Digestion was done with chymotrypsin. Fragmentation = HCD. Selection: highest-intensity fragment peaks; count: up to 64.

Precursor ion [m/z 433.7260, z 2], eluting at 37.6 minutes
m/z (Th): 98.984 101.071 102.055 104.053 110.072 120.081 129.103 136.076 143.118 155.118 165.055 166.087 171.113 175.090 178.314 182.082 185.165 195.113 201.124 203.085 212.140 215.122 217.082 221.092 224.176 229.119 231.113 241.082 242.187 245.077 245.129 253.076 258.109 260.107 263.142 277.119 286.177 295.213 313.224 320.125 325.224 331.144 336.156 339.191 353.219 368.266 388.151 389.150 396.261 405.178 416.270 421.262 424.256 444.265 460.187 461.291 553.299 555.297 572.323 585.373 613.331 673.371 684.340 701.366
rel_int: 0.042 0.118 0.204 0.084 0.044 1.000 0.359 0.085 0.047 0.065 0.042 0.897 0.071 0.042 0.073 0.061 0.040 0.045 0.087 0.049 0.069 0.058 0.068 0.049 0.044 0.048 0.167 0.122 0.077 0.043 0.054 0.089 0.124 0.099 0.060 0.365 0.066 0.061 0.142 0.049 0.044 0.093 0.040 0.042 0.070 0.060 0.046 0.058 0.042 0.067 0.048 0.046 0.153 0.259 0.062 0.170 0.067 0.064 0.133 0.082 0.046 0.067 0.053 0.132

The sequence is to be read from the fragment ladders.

Precursor (2+) at m/z 433.7260: neutral mass 865.437 Da.

The b series goes from the N-terminus, and its starting value is a proton (1.007):
b2 242.187: +241.180 = maybe K + L/I; order not shown
b3 313.224: +71.037 = A
b4 444.265: +131.041 = M
b5 572.323: +128.058 = Q
b6 701.366: +129.043 = E
From the last b ion to the whole peptide (MH+, less water): 147.07 = F

From these steps alone: {241.180}AMQEF.

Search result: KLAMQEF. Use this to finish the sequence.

241.180 = KL (calculated 241.179)
The peptide's calculated mass is 865.437 Da.

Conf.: near certain
Fragment assignments:
166.087 → y_1
242.187 → b_2
313.224 → b_3
444.265 → b_4
572.323 → b_5
701.366 → b_6
277.119 → y_2-H2O
405.178 → y_3-H2O
224.176 → b_2-H2O
295.213 → b_3-H2O
555.297 → b_5-NH3
684.340 → b_6-NH3
416.270 → a_4
673.371 → a_6
175.090 → internal-AM-CO
203.085 → internal-AM
258.109 → internal-QE
260.107 → internal-MQ
331.144 → internal-AMQ
389.150 → internal-MQE
460.187 → internal-AMQE
101.071 → imm. Q
102.055 → imm. E
104.053 → imm. M
120.081 → imm. F